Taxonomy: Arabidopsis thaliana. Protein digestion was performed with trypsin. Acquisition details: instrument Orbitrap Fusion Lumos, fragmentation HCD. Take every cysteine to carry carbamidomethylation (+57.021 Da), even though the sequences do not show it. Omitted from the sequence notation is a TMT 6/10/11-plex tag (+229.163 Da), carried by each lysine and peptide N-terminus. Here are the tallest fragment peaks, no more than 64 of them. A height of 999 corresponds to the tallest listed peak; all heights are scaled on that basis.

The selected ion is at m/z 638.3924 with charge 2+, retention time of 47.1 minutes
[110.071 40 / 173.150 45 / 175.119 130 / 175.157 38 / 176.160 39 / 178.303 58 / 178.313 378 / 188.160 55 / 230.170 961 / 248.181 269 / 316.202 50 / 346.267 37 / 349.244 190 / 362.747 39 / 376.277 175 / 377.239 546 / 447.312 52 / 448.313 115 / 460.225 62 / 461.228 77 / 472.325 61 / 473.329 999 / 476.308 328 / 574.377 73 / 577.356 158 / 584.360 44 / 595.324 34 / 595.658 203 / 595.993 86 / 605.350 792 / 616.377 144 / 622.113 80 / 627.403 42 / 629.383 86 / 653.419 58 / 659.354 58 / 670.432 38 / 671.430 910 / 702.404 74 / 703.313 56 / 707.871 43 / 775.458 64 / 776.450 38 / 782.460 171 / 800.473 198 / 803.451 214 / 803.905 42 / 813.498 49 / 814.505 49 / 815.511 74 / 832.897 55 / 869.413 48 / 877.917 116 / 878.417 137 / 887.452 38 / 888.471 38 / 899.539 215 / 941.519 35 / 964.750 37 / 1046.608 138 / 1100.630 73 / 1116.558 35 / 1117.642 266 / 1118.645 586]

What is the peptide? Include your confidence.
FVEPTPK
Confidence: high

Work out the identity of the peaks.
mz,ion
473.329,y2
230.170,intact tag
671.430,y4
605.350,b3
377.239,b1
476.308,b2
899.539,y6
803.451,b5
800.473,y5
349.244,a1
376.277,y1
782.460,y5-H2O
577.356,a3
448.313,a2
629.383,parent-H2O^2
702.404,b4
574.377,y3
775.458,a5
653.419,y4-H2O

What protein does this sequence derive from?
Stromal processing peptidase, chloroplastic (SPP, Q9FIH8), residues 918 to 924; number of other genes with the same peptide: 3.

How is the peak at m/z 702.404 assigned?
Identity of m/z 702.404: b4 - the first 4 residues (FVEP), charge 1+.